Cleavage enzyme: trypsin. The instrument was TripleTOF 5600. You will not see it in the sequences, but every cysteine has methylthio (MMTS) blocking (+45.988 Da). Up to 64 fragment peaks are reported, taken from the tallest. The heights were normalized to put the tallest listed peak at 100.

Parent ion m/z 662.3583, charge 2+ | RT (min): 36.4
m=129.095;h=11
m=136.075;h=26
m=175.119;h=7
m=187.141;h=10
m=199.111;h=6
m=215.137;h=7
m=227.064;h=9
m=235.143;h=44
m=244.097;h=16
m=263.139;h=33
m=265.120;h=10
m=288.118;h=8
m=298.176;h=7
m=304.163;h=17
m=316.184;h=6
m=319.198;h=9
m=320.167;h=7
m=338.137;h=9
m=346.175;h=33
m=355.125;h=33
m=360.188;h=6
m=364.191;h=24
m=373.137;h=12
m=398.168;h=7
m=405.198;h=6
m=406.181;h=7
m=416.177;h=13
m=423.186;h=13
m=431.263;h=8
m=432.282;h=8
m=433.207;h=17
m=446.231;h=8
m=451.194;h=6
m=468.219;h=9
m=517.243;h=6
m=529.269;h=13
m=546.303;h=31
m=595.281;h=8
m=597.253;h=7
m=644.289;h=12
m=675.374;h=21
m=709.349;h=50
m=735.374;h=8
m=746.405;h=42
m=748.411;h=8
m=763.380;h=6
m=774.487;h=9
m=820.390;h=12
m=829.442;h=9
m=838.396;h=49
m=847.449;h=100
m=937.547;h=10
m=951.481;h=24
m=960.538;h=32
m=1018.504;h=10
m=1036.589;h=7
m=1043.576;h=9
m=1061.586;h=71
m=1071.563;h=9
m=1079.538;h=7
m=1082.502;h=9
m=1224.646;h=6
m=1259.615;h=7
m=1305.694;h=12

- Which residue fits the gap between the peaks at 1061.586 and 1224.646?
  Spacing 163.060 -> tyrosine (Y), residue mass 163.063.

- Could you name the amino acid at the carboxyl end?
  Residue: lysine (K).

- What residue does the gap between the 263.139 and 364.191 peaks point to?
  It works out to 101.052, which fits threonine (T) (residue mass 101.048).

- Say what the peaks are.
  136.075 [imm Y], 235.143 [a2], 263.139 [b2], 265.120 [int(YT)], 319.198 [y3], 346.175 [b3-H2O], 364.191 [b3], 416.177 [int(TAEN)], 432.282 [y4], 675.374 [y6], 746.405 [y7], 829.442 [y8-H2O], 847.449 [y8], 960.538 [y9], 1043.576 [y10-H2O], 1061.586 [y10], 1224.646 [y11]

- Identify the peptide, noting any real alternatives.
  VYTITAENITAK 99%

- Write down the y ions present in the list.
  y3, y4, y6, y7, y8, y9, y10 and y11.

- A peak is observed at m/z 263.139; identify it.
  m/z: 263.139 | Ion: b2 | Description: the first 2 residues (VY), charge 1+

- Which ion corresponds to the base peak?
  m/z 847.449 = y8; the last 8 residues (TAENITAK), charge 1+.

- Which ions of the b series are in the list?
  b2 and b3.